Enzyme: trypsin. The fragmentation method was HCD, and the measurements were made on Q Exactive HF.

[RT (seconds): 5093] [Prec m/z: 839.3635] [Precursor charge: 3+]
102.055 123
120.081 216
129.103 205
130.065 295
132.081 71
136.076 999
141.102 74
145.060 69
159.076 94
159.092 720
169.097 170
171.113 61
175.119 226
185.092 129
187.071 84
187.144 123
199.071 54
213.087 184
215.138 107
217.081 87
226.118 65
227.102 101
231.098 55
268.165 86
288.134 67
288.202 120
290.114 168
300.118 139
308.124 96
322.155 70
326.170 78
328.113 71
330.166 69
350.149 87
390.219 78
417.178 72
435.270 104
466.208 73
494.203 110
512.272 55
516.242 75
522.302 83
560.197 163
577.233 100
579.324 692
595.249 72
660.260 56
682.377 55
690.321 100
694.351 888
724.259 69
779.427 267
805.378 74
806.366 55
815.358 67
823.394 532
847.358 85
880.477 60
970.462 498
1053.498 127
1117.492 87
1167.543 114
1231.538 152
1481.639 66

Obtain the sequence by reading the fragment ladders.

In neutral form, the 3+ precursor at m/z 839.3635 has a mass of 2515.069 Da.

y series, C-terminal residue first, counted from water plus a proton (19.018):
y1 175.119: +156.101 = R
y2 288.202: +113.083 = L/I
y3 435.270: +147.068 = F
y4 522.302: +87.032 = S
y5 579.324: +57.022 = G
y6 694.351: +115.027 = perhaps D
y7 823.394: +129.043 = E
y8 970.462: +147.068 = F
y9 1117.492: +147.030 = M(+15.99)
y10 1231.538: +114.046 = N
y12 1481.639: +250.101 = a gap (could be S + Y, in either order)
MH+ - last y ion: 1034.44 = a gap, not read here

Stepping through the b ions from the N-terminus, beginning from a proton (1.007):
b2 145.060: +144.053 = a gap (could be G + S, in either order)
b3 308.124: +163.064 = Y
b4 494.203: +186.079 = W
b5 595.249: +101.046 = T

Between the cleavages of b 595.249 and y 1481.639, by the precursor mass: 440.20 = a gap, not read here

What the steps support is <144.053>YWT<440.20><250.101>NM[Oxidation]FE<115.027>GSFLR; they leave the rest open. Each L may be isoleucine.

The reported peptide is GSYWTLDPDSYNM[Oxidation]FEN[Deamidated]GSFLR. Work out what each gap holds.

- GS: calculated 144.053, observed 144.053
- LDPD: calculated 440.191, observed 440.20
- SY: calculated 250.095, observed 250.101
- N[Deamidated]: calculated 115.027, observed 115.027
The peptide's calculated mass is 2515.064 Da.

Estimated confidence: 0.99
What each peak is: immonium E at 102.055; immonium F at 120.081; immonium Y at 136.076; b2+ at 145.060; immonium W at 159.092; y1+ at 175.119; DP-CO internal at 185.092; TL-CO internal at 187.144; DP internal at 213.087; TL internal at 215.138; WT internal at 288.134; y2+ at 288.202; b3-H2O+ at 290.114; PDS internal at 300.118; b3+ at 308.124; YW-CO internal at 322.155; LDP internal at 326.170; DPD internal at 328.113; TLD internal at 330.166; YW internal at 350.149; y3+ at 435.270; a4+ at 466.208; b4+ at 494.203; WTLD internal at 516.242; y4+ at 522.302; b5-H2O+ at 577.233; y5+ at 579.324; b5+ at 595.249; b6-H2O+ at 690.321; y6+ at 694.351; PDSYNM[Oxidation] internal at 724.259; y7-H2O+ at 805.378; y7-NH3+ at 806.366; y14-CH4SO++ at 815.358; y7+ at 823.394; y14++ at 847.358; y8+ at 970.462; y9-CH4SO+ at 1053.498; y9+ at 1117.492; y10-CH4SO+ at 1167.543; y10+ at 1231.538; y12+ at 1481.639